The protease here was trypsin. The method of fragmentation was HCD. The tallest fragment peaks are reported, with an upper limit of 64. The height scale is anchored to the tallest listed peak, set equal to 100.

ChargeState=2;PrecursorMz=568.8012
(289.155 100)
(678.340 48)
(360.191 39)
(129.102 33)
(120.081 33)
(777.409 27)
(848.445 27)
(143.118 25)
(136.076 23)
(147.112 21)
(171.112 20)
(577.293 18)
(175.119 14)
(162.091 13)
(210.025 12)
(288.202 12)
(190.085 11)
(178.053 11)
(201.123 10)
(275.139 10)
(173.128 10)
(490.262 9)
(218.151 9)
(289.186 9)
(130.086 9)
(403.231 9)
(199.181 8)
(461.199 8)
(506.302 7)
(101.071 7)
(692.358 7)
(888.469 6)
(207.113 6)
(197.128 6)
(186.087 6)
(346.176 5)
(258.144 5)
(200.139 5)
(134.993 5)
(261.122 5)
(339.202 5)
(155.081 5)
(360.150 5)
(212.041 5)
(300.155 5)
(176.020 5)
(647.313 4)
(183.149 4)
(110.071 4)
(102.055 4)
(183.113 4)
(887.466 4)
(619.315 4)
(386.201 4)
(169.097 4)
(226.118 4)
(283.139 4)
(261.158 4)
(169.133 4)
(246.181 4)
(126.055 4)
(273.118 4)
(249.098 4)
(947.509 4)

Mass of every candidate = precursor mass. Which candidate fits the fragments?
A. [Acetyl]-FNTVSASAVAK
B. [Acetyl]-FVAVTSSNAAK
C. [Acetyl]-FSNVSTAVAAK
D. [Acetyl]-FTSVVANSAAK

B ([Acetyl]-FVAVTSSNAAK). The b and y ions that match come to 4 for A, 13 for B, 5 for C and 6 for D.

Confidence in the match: confident
Fragment ions: 120.081 (immonium F), 129.102 (y1-H2O), 130.086 (y1-NH3), 143.118 (VA-CO internal), 147.112 (y1), 162.091 (a1), 171.112 (VA internal), 186.087 (NA internal), 190.085 (b1), 200.139 (y2-H2O), 201.123 (y2-NH3), 218.151 (y2), 261.158 (a2), 273.118 (SNA internal), 289.155 (b2), 289.186 (y3), 360.150 (SSNA internal), 360.191 (b3), 386.201 (y4-NH3), 403.231 (y4), 490.262 (y5), 577.293 (y6), 678.340 (y7), 777.409 (y8), 848.445 (y9), 947.509 (y10)